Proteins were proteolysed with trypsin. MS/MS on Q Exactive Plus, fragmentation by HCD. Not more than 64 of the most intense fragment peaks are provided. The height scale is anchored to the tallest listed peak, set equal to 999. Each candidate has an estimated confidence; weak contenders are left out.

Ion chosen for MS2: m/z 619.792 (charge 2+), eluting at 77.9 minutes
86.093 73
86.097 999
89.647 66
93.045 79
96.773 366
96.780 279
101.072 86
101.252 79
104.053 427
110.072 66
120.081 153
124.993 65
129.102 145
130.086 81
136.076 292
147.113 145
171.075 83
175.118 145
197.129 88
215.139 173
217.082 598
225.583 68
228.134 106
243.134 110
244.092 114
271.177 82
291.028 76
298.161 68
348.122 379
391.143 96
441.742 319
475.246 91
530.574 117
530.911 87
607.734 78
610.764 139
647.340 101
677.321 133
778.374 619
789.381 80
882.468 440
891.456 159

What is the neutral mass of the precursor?
1237.569 Da, calculated as (m/z − 1.00728) × 2.

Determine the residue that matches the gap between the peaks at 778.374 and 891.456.
They sit 113.082 apart, and that matches leucine or isoleucine (L/I) (residue mass 113.084).

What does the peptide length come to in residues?
11 residues in total.

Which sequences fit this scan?
1) TDMLTAMAEQK [0.99]

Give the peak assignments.
86.097: immonium L/I
101.072: immonium Q
104.053: immonium M
129.102: y1-H2O
130.086: y1-NH3
147.113: y1
197.129: int LT-H2O
215.139: int LT
217.082: b2
348.122: b3
475.246: y4
677.321: y6
778.374: y7
891.456: y8

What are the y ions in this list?
y1, y4, y6, y7 and y8.

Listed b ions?
b2 and b3.

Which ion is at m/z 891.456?
For m/z 891.456, the assignment is y8: the last 8 residues (LTAMAEQK), charge 1+.

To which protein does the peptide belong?
HTH-type transcriptional regulator UlaR (ulaR, P0A9W2, Escherichia coli), residues 183 to 193.